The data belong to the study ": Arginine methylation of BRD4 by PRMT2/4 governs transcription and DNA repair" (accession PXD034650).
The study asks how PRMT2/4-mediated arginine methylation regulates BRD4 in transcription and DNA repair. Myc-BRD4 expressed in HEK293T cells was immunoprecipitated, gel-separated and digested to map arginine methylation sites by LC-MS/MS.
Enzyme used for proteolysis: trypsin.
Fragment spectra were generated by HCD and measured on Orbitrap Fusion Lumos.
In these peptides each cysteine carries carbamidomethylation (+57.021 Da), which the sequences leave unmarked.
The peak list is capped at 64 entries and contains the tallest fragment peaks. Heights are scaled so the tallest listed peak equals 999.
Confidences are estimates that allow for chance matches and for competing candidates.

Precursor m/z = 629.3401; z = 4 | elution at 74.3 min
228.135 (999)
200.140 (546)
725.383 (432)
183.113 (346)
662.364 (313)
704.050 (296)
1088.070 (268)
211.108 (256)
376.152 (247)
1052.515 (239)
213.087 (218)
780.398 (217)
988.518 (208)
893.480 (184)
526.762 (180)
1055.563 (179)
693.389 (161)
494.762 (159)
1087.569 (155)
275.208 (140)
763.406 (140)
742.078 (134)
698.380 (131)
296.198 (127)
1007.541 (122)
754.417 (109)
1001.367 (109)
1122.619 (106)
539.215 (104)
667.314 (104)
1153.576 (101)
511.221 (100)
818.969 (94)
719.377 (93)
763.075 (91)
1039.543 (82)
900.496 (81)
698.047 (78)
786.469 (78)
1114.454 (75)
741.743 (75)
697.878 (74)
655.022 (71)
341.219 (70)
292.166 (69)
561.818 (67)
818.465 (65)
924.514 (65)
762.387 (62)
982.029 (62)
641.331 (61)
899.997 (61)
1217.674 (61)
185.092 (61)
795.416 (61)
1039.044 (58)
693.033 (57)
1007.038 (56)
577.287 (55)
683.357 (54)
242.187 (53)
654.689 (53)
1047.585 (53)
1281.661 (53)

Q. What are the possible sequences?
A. LNLPDYYKIIKTPM(+15.99)DM(+15.99)GTIKK
P(correct): 0.99

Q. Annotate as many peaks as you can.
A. b2+ = 228.135, a2+ = 200.140, y18+++ = 725.383, y18++ isotope = 1088.070, b2-NH3+ = 211.108, int PDY = 376.152, y9+ = 1052.515, int PD = 213.087, int PDYYKI = 780.398, y9-CH4SO+ = 988.518, y9++ = 526.762, y18-CH4SO++ = 1055.563, y9-CH4SO++ = 494.762, y18++ = 1087.569, y2+ = 275.208, y19+++ isotope = 763.406, y17-CH4SO++ isotope = 1007.541, y13++ = 754.417, int PDYY = 539.215, int PDYYK = 667.314, y14++ isotope = 818.969, y19+++ = 763.075, y17++ isotope = 1039.543, y15++ isotope = 900.496, y14-CH4SO++ = 786.469, y12++ = 697.878, y16+++ isotope = 655.022, b3+ = 341.219, int YK = 292.166, y14++ = 818.465, y11++ = 641.331, y15++ = 899.997, int PD-CO = 185.092, y17++ = 1039.044, y17+++ = 693.033, y17-CH4SO++ = 1007.038, y10++ = 577.287, int KI = 242.187, y16+++ = 654.689, y11+ = 1281.661

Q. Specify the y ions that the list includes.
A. y2, y9, y10, y11, y12, y13, y14, y15, y16, y17, y18 and y19.

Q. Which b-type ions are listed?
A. b2 and b3.

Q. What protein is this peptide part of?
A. Bromodomain-containing protein 4 (BRD4, O60885), residues 92 to 112.